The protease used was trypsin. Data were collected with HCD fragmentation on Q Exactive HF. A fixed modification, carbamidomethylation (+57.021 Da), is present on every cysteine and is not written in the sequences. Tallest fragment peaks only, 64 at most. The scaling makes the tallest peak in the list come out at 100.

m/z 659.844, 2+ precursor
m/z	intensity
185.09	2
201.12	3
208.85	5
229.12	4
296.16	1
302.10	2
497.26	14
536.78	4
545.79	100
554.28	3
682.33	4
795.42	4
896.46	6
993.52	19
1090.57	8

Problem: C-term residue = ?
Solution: Arginine, i.e. R.

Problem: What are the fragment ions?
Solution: 201.12 a2 | 229.12 b2 | 296.16 internal PPT | 497.26 y8++ | 536.78 y9-H2O++ | 545.79 y9++ | 554.28 y4 | 682.33 y5 | 795.42 y6 | 896.46 b8 | 993.52 y8 | 1090.57 y9

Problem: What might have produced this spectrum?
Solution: IDPPTLQMTFR (confidence 0.99)